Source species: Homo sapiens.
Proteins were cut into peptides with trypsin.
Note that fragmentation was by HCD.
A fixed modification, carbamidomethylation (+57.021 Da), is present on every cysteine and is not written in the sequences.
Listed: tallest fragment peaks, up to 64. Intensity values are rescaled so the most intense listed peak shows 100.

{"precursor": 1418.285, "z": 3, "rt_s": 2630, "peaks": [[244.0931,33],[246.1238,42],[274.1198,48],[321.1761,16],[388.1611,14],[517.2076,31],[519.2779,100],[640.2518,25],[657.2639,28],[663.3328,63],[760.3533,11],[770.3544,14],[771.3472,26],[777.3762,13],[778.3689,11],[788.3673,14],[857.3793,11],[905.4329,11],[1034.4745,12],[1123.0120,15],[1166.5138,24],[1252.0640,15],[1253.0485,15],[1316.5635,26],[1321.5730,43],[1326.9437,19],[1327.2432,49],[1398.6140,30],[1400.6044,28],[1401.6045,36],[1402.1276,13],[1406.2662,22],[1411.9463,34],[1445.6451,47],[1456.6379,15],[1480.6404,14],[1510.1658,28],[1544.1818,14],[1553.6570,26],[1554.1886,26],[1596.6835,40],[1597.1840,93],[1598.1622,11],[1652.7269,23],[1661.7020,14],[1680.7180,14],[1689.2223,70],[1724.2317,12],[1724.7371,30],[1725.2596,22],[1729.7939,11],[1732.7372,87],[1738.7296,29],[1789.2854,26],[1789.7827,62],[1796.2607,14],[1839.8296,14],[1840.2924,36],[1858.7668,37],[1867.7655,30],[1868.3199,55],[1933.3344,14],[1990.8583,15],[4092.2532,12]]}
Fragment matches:
321.1761,y3 +SSK
519.2779,y5 +PT
663.3328,y7 +GS
777.3762,y8 +N
905.4329,y9 +Q
1034.4745,y10 +E
1456.6379,y13 +YQM
1123.0120,y20++
1252.0640,y22++ +EE
1316.5635,y23++ +E
1401.6045,y25++ +GI
1596.6835,y29++
1689.2223,y31++ +GQ
1732.7372,y32++ +S
1789.2854,y33++ +L
1839.8296,y34++ +T
1868.3199,y35++ +G
274.1198,b2 +SW
388.1611,b3 +N
517.2076,b4 +E
788.3673,b7 +GTL
1398.6140,b26++
1544.1818,b28++ +YQ
760.3533,y8-NH3
1680.7180,y31-NH3++
1724.2317,y32-NH3++
657.2639,b6-H2O
770.3544,b7-H2O
857.3793,b8-H2O
1858.7668,b34-NH3++
246.1238,a2
1411.9463,p-H2O+++
244.0931,int NE
1597.1840,y29++ iso1
1724.7371,y32-NH3++ iso1
1789.7827,y33++ iso1
Suggested sequence: SWNEGTLSGQSSESGIEEELHHESGQYQMEQNGSPTSSK at M+1, probability 90%
PTMs: none
Molecular formula: C174H263N51O72S
Calculated mass: 4250.8207 Da